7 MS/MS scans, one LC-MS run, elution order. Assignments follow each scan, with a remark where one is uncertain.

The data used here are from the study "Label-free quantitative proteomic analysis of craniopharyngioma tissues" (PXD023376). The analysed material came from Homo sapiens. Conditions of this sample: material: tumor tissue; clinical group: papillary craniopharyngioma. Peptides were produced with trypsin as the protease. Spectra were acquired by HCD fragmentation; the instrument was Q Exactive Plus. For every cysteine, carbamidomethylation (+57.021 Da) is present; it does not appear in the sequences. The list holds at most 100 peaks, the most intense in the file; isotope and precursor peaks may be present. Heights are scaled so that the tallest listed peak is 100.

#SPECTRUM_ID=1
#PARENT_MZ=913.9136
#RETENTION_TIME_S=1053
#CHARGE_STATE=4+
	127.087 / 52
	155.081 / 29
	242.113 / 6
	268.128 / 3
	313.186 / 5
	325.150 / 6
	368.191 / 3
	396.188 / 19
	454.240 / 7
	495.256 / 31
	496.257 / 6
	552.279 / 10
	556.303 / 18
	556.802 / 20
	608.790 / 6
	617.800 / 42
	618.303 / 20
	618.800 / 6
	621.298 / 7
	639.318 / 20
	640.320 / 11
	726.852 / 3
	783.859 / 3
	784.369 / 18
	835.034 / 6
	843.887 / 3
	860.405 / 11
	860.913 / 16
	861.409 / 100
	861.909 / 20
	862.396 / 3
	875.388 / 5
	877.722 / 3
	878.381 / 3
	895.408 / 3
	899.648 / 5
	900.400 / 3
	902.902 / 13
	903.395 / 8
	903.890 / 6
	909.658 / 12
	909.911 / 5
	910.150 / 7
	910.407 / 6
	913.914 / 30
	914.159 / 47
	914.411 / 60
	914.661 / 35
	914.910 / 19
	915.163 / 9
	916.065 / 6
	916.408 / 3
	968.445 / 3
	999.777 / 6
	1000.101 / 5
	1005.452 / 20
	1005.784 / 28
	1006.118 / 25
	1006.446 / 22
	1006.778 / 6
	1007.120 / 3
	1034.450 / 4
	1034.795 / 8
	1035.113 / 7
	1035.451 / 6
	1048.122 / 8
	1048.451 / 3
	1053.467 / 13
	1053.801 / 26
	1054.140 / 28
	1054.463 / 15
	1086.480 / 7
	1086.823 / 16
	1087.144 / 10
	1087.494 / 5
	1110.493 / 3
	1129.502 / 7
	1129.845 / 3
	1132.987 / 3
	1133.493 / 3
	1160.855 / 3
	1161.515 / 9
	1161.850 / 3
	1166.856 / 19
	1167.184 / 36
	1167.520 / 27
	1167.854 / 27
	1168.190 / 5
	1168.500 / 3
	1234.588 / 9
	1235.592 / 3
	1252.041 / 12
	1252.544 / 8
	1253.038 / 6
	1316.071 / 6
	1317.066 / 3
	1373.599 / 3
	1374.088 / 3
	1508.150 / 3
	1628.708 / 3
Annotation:
ion	m/z
y4	454.240
y12	1234.588
y12++	617.800
y18++	902.902
y25++	1252.041
y25+++	835.034
y27++ +GA	1316.071
y27+++	877.722
y32+++	1034.450
y33+++ +G	1053.467
y34+++ +V	1086.480
y37+++ +P(+15.99)GA	1166.856
b2 +GP	155.081
b3 +P(+15.99)	268.128
b4 +G	325.150
b5 +A	396.188
b6 +V	495.256
b7 +G	552.279
b8 +S	639.318
b33+++	1005.452
y12-H2O++	608.790
b8-H2O	621.298
a2	127.087
a5	368.191
p-NH3++++	909.658
p++++	913.914
internal-QP(+15.99)	242.113
b6 13C	496.257
y12++ 13C	618.303
y12++ 13C2	618.800
b8 13C	640.320
p-NH3++++ 13C	909.911
p++++ 13C	914.159
p++++ 13C2	914.411
p++++ 13C3	914.661
b33+++ 13C	1005.784
b33+++ 13C2	1006.118
b33+++ 13C3	1006.446
y33+++ 13C	1053.801
y33+++ 13C2	1054.140
y34+++ 13C	1086.823
y37+++ 13C	1167.184
y37+++ 13C2	1167.520
y37+++ 13C3	1167.854
y12 13C	1235.592
y25++ 13C	1252.544
y25++ 13C2	1253.038
Top candidate: GPP(+15.99)GAVGSP(+15.99)GVNGAP(+15.99)GEAGRDGNP(+15.99)GNDGPP(+15.99)GRDGQP(+15.99)GHK
Posterior probability: 70%

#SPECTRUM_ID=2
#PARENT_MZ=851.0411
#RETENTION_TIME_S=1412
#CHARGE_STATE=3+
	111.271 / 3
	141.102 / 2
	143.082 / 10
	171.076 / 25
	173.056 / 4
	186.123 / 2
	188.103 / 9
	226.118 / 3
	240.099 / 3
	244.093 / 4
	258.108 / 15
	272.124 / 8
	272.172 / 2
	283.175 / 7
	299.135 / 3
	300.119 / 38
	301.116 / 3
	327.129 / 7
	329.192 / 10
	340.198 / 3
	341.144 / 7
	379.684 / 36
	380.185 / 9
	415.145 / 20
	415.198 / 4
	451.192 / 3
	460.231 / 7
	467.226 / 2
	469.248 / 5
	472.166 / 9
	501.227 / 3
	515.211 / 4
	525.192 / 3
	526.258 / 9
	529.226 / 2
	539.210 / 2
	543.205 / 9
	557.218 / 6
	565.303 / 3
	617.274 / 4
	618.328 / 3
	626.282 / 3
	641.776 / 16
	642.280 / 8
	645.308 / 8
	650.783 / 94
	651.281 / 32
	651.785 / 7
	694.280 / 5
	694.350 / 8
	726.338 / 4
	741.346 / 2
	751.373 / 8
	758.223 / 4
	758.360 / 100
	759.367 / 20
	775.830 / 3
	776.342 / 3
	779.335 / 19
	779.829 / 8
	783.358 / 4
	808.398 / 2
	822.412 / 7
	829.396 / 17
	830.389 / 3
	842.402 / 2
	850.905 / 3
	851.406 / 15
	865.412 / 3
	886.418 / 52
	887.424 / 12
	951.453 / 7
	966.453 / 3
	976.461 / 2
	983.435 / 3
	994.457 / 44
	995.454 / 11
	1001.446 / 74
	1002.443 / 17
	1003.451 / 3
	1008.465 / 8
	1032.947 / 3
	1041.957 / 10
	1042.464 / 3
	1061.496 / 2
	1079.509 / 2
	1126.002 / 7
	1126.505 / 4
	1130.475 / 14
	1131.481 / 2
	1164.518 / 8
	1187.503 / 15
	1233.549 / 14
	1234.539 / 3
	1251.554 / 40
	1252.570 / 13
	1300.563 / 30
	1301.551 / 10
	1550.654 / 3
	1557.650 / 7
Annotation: -
Top candidate: no reliable match

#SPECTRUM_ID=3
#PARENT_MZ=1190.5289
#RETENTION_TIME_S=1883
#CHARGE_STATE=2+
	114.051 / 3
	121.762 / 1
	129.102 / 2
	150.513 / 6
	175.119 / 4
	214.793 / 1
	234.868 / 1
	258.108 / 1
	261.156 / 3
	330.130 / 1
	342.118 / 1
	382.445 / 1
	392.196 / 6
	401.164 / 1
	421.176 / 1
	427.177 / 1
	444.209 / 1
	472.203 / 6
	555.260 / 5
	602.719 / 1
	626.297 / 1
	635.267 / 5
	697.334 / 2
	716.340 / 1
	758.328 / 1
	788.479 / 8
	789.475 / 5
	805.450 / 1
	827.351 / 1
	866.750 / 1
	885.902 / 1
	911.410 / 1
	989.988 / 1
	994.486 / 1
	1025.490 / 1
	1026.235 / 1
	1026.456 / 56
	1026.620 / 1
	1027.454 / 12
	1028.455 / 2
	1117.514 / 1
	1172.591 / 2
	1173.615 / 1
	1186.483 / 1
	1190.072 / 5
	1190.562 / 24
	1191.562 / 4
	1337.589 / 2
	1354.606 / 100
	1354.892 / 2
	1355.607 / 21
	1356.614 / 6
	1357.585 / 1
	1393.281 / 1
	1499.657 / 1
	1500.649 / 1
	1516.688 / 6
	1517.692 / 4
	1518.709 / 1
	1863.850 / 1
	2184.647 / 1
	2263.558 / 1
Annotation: -
Top candidate: no confident match

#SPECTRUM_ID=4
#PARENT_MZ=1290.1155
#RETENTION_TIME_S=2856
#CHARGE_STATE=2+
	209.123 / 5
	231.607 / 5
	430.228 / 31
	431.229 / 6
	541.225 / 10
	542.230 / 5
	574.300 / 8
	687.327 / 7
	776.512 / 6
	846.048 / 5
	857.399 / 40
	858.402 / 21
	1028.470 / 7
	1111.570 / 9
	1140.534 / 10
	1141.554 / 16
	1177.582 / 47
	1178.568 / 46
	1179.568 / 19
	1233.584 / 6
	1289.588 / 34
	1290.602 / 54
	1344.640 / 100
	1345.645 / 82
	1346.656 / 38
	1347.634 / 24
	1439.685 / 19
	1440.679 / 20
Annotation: -
Top candidate: no confident match

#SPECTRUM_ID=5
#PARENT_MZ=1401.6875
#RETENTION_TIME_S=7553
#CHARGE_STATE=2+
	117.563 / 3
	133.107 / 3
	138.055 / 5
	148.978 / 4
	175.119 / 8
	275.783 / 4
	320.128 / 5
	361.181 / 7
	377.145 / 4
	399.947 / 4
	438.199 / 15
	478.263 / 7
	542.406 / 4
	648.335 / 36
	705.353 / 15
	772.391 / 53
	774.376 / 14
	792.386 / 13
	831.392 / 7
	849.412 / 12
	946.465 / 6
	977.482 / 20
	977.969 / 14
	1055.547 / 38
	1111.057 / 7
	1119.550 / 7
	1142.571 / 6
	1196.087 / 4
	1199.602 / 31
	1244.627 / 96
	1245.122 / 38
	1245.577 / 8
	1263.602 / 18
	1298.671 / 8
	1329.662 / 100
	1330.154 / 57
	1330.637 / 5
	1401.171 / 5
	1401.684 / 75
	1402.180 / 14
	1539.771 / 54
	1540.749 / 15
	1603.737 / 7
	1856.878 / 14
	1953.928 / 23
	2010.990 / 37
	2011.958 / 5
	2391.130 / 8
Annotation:
ion	m/z
y1 +R	175.119
y3 +GE	361.181
y7	772.391
y10 +P(+15.99)GL	1055.547
y11 +S	1142.571
y12 +G	1199.602
y13 +V	1298.671
y16 +P(+15.99)GA	1539.771
y19 +P(+15.99)GF	1856.878
y20 +P	1953.928
y20++	977.482
y21 +G	2010.990
y23++ +PI	1111.057
y25++ +P(+15.99)G	1196.087
y26++ +P	1244.627
y28++ +P(+15.99)G	1329.662
b9	792.386
b10 +G	849.412
b11 +P	946.465
b14 +P(+15.99)GF	1263.602
y15-NH3++	705.353
b9-H2O	774.376
b10-H2O	831.392
b14-H2O	1245.577
p++	1401.684
internal-P(+15.99)GPP(+15.99)G	438.199
internal-PP(+15.99)GPI	478.263
y26++ 13C	1245.122
y28++ 13C	1330.154
p++ 13C	1402.180
Top candidate: GSP(+15.99)GPP(+15.99)GPIGPP(+15.99)GFP(+15.99)GAVGSP(+15.99)GLP(+15.99)GLQGER
Posterior probability: 35%

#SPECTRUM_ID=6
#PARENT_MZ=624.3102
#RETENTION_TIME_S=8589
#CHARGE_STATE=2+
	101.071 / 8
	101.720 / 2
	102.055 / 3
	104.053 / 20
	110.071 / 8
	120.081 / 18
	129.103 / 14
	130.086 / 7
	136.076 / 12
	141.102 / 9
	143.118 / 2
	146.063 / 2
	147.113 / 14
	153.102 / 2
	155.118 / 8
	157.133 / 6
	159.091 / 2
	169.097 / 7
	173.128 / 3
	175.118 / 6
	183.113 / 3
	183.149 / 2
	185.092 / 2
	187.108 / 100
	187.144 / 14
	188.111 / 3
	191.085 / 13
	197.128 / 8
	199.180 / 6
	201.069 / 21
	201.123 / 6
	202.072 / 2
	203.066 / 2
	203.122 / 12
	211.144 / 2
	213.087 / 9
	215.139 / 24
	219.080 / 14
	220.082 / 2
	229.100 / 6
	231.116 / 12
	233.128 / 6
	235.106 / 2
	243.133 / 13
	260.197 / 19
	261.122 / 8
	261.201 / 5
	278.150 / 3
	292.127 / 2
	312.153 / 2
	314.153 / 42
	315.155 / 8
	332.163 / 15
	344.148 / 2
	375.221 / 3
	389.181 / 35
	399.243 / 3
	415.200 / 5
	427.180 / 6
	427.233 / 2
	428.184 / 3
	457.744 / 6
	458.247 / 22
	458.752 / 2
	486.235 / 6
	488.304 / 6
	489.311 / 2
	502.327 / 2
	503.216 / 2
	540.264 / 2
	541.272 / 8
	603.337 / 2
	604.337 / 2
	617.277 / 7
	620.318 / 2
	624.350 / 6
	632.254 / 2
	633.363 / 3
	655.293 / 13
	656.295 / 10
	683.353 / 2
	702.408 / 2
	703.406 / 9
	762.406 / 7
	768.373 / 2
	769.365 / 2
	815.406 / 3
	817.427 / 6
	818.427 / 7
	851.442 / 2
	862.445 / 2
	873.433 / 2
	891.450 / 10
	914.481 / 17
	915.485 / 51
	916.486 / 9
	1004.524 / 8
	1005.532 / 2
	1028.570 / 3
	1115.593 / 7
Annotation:
ion	m/z
y1 +K	147.113
y2 +L	260.197
y3 +N(+0.98)	375.221
y4 +L	488.304
y5 +D	603.337
y6 +V	702.408
y7 +D	817.427
y8 +P	914.481
y8++	457.744
b2 +VS	187.108
y1-H2O	129.103
y1-NH3	130.086
b2-H2O	169.097
internal-PDV	312.153
internal-PDVD	427.180
internal-PDVDL	540.264
internal-PDVDLN(+0.98)	655.293
imm M	104.053
b2 13C	188.111
y2 13C	261.201
internal-PDVD 13C	428.184
y4 13C	489.311
internal-PDVDLN(+0.98) 13C	656.295
Top candidate: VSM(+15.99)PDVDLN(+0.98)LK
Posterior probability: 99%
Species: Homo sapiens

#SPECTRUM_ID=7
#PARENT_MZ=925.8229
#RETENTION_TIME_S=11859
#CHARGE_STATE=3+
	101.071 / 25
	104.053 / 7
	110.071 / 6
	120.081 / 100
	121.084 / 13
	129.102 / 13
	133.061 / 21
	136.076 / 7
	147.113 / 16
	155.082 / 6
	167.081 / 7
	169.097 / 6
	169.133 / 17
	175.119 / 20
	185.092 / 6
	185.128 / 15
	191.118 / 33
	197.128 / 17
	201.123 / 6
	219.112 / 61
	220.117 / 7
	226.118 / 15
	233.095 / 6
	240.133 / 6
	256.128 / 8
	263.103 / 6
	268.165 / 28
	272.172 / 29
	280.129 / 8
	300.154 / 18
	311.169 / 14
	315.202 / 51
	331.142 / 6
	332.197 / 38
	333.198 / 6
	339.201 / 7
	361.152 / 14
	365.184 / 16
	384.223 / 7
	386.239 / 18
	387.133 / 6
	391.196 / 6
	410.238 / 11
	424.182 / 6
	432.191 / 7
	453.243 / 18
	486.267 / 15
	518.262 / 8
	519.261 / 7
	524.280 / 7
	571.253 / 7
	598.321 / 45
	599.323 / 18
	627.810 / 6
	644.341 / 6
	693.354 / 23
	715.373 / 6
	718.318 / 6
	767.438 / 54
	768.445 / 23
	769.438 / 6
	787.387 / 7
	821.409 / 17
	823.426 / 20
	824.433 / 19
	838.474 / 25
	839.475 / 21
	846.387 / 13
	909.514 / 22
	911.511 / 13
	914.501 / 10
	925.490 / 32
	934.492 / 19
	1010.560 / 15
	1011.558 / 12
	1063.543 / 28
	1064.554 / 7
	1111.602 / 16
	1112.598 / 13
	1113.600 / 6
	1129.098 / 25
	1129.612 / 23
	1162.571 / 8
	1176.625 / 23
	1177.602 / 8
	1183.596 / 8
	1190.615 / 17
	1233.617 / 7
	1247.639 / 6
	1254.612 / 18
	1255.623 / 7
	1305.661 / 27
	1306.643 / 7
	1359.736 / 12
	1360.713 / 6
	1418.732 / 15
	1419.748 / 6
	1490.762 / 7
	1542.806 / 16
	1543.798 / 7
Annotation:
ion	m/z
y1 +K	147.113
y3 +SM	365.184
y6 +SQL	693.354
y7 +Q	821.409
y8 +L	934.492
y9 +E	1063.543
y10 +I	1176.625
y11 +E	1305.661
y12 +L	1418.732
y1-H2O	129.102
y11-H2O++	644.341
b23-NH3++	1306.643
imm Q	101.071
imm M	104.053
y9 13C	1064.554
y12 13C	1419.748
Top candidate: SEVTDLRRTLQ(+0.98)GLEIELQSQLSMK
Posterior probability: 60%
Close rivals: SEVTDLRRTLQGLEIELQSQLSMK at M+1 (confidence 20%)
The extra dalton could be deamidation or an isotope peak.